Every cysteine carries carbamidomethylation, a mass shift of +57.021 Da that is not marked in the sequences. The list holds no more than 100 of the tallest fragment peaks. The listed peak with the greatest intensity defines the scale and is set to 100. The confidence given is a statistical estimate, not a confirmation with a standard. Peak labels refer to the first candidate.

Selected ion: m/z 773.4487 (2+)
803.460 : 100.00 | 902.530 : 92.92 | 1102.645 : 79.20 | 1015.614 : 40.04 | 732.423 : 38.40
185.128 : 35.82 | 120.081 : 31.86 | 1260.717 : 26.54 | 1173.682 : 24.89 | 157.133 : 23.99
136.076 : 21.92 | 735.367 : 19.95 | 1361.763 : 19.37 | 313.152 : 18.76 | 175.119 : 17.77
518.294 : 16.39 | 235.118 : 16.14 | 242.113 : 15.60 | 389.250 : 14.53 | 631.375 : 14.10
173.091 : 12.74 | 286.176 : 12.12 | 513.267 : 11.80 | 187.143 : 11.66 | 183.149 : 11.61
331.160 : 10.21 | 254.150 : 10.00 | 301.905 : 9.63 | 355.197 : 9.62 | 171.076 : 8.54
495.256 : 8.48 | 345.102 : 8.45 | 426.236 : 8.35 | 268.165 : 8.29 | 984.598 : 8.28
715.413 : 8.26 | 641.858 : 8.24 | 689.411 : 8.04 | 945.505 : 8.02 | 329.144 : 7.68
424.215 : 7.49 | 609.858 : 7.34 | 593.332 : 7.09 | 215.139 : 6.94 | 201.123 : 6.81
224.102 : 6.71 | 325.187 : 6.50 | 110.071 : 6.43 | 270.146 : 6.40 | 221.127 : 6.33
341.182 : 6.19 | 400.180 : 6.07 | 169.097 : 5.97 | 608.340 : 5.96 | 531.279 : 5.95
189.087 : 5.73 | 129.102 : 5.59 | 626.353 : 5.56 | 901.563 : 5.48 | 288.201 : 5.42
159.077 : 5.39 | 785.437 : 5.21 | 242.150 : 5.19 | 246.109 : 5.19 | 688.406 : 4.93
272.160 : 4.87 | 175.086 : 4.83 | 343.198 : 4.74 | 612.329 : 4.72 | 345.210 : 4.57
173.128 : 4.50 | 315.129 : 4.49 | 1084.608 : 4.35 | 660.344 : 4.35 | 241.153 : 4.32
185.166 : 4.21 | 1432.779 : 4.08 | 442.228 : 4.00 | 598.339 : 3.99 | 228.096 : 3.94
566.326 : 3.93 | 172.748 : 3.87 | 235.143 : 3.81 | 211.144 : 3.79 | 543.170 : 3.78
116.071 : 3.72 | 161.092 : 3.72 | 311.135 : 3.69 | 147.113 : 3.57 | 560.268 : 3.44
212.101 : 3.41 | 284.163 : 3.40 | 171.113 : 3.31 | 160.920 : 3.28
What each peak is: 175.119 = y1 +R | 288.201 = y2 +L | 389.250 = y3 +T | 518.294 = y4 +E | 631.375 = y5 +I | 732.423 = y6 +T | 803.460 = y7 +A | 902.530 = y8 +V | 1015.614 = y9 +L | 1102.645 = y10 +S | 1173.682 = y11 +A | 1260.717 = y12 +S | 1361.763 = y13 +T | 185.128 = b2 +IA | 286.176 = b3 +T | 531.279 = b6 +SAS | 268.165 = b3-H2O | 355.197 = b4-H2O | 426.236 = b5-H2O | 513.267 = b6-H2O | 626.353 = b7-H2O | 157.133 = a2 | 159.077 = internal-SA | 161.092 = internal-TS-CO | 171.076 = internal-TS-H2O | 171.113 = internal-VA | 173.091 = internal-AT | 173.128 = internal-SL-CO | 187.143 = internal-TI-CO | 189.087 = internal-TS | 201.123 = internal-SL | 215.139 = internal-TI | 228.096 = internal-SAS-H2O | 246.109 = internal-SAS | 254.150 = internal-ASL-H2O | 272.160 = internal-ASL | 331.160 = internal-ATSA
Hits:
1) IATSASLVATIETLR: high, 99%
Molecular formula: C67H120N18O23
Calculated monoisotopic mass: 1544.8774 Da
Precursor mass error: +3.5 ppm
Explained intensity: 63%
Neutral mass: 1544.883 Da
Residues the ladder does not order: I1-A2

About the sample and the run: The proteins had been digested by trypsin. Instrument: Q Exactive (fragmentation by HCD).